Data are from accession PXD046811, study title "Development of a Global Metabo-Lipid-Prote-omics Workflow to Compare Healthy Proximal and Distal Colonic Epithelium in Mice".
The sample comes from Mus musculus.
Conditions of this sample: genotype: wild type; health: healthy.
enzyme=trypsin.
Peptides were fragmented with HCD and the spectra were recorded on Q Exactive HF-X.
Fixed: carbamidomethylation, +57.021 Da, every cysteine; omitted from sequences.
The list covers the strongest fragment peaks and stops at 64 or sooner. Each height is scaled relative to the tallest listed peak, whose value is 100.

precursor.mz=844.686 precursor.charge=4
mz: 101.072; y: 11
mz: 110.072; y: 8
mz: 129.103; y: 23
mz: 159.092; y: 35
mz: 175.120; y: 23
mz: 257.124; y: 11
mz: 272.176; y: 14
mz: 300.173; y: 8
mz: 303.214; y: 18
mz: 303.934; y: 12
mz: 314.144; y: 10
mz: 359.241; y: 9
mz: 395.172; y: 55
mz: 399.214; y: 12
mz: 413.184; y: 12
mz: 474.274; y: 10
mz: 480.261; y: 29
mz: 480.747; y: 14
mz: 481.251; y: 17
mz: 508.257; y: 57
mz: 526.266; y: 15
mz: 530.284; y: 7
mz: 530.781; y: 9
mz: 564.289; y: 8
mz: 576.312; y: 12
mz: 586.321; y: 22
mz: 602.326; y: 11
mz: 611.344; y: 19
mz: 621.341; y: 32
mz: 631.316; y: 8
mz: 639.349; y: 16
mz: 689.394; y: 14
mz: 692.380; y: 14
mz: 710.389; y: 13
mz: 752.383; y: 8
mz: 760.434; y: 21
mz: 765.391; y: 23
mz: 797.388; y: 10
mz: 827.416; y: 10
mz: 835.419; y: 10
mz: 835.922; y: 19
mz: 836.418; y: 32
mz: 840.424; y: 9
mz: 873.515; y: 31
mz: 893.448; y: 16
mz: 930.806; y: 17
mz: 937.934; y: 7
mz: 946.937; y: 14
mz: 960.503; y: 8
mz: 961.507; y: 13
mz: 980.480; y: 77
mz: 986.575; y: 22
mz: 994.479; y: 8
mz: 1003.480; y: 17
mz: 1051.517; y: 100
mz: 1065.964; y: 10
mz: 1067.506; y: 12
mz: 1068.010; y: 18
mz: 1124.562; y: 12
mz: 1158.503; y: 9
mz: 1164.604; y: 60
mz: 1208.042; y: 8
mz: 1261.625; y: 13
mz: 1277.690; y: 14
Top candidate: KSEAAVPPWVESHDEETIQQQILALSADKR
Match probability: 90%
Runners-up: none found
PTMs: none
Intensity explained: 28%
Bond coverage: 11 of 29
Protein: Synapse-associated protein 1 (Syap1, Q9D5V6)
Location: 133-162
Measured neutral mass: 3374.715 Da
Annotation:
  175.120 y1
  303.214 y2
  576.312 y5
  689.394 y6
  760.434 y7
  873.515 y8
  930.806 y24³⁺
  586.321 b6
  946.937 b17²⁺
  1003.480 b18²⁺
  1067.506 b19²⁺
  797.388 b21³⁺
  937.934 b17-H2O²⁺
  994.479 b18-H2O²⁺
  840.424 prec-NH3⁴⁺
  480.261 int VPPW
  101.072 immonium Q
  110.072 immonium H
  159.092 immonium W
  1068.010 b19²⁺ isotope
Another precursor seems to contribute: EPWLLASQYQDAIR, charge 2, m/z 845.44; its peaks: y3 359.241, b3 413.184, b4 526.266, y5 602.326, b5 639.349, b6 710.389, y6 765.391, y7 893.448, y8 980.480, y9 1051.517, y10 1164.604, y11 1277.690